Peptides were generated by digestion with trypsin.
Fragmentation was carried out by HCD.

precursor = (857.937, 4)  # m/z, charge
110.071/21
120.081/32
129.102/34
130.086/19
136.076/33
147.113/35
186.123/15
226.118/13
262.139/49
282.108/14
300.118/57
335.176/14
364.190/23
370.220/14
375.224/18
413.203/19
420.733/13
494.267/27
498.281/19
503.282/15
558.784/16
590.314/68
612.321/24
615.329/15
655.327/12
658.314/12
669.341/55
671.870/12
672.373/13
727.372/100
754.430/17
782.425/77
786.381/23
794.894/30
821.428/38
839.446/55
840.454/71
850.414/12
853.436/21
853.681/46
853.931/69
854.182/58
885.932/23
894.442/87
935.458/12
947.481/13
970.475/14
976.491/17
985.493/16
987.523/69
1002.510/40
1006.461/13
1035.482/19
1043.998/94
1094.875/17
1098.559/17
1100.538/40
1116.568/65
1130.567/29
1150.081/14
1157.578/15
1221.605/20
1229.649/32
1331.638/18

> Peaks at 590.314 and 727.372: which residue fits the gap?
The gap equals 137.058 and corresponds to histidine (H), which has a residue mass of 137.059.

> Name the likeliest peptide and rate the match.
#1 RNVGANGIGYQSNKEQAPSDLLEFLHSQIDK [99%]

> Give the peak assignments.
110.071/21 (immonium H)
120.081/32 (immonium F)
129.102/34 (y1-H2O)
130.086/19 (y1-NH3)
136.076/33 (immonium Y)
147.113/35 (y1)
186.123/15 (unassigned)
226.118/13 (unassigned)
262.139/49 (y2)
282.108/14 (internal PSD-H2O)
300.118/57 (internal PSD)
335.176/14 (b7²⁺)
364.190/23 (y6²⁺)
370.220/14 (b3)
375.224/18 (y3)
413.203/19 (internal PSDL)
420.733/13 (y7²⁺)
494.267/27 (y8²⁺)
498.281/19 (b5)
503.282/15 (y4)
558.784/16 (y9²⁺)
590.314/68 (y5)
612.321/24 (b6)
615.329/15 (y10²⁺)
655.327/12 (internal PSDLLE)
658.314/12 (unassigned)
669.341/55 (b7)
671.870/12 (y11²⁺)
672.373/13 (y11²⁺ isotope)
727.372/100 (y6)
754.430/17 (a8)
782.425/77 (b8)
786.381/23 (b15-NH3²⁺)
794.894/30 (b15²⁺)
821.428/38 (y14²⁺)
839.446/55 (b9)
840.454/71 (y7)
850.414/12 (b16-NH3²⁺)
853.436/21 (precursor-H2O⁴⁺)
853.681/46 (precursor-NH3⁴⁺)
853.931/69 (precursor-NH3⁴⁺ isotope)
854.182/58 (precursor-NH3⁴⁺ 2nd isotope)
885.932/23 (b17-NH3²⁺)
894.442/87 (b17²⁺)
935.458/12 (unassigned)
947.481/13 (unassigned)
970.475/14 (unassigned)
976.491/17 (y17-H2O²⁺)
985.493/16 (y17²⁺)
987.523/69 (y8)
1002.510/40 (b10)
1006.461/13 (unassigned)
1035.482/19 (b20-NH3²⁺)
1043.998/94 (b20²⁺)
1094.875/17 (b30³⁺)
1098.559/17 (y9-H2O)
1100.538/40 (b21²⁺)
1116.568/65 (y9)
1130.567/29 (b11)
1150.081/14 (y20²⁺)
1157.578/15 (unassigned)
1221.605/20 (b23²⁺)
1229.649/32 (y10)
1331.638/18 (b13)

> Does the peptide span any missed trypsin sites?
Yes, 2: after R1 and K14.

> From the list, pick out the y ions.
y1, y2, y3, y4, y5, y6, y7, y8, y9, y10, y11, y14, y17 and y20.

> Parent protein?
Chondroitin sulfate N-acetylgalactosaminyltransferase 2 (CSGALNACT2, Q8N6G5), residues 100 to 130.